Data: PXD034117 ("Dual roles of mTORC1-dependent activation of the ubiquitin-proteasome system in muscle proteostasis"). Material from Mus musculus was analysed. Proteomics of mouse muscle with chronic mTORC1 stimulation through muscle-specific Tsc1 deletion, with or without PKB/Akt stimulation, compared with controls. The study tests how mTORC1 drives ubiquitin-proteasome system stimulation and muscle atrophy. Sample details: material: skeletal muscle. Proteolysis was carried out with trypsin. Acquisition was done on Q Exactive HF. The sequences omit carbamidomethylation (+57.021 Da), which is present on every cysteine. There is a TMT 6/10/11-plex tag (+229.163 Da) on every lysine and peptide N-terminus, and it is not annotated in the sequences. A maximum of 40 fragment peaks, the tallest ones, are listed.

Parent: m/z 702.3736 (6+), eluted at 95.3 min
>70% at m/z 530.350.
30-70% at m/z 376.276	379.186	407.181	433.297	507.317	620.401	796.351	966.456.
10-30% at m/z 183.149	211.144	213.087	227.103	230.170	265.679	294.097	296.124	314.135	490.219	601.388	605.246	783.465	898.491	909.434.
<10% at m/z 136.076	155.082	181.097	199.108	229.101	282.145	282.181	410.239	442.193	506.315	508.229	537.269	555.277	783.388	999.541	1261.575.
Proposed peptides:
- FCSGDLGPESILPDTQLLDPMLAEAPTTPLAQAPGK | 60%
What each peak is: 530.35 y3, 796.35 b5, 376.28 y1, 966.46 b7, 433.30 y2, 265.68 y3 2+, 296.12 internal PES-H2O, 909.43 b6, 230.17 whole tag, 601.39 y4, 227.10 internal PE, 314.14 internal PES, 211.14 internal LP, 183.15 internal LP-CO, 213.09 internal PD, 537.27 b2, 229.10 internal PM, 282.18 internal PLA, 442.19 internal PDTQ, 555.28 internal PDTQL, 410.24 internal PLAQ, 181.10 internal PT-H2O, 155.08 internal GP, 199.11 internal PT, 1261.58 b10-H2O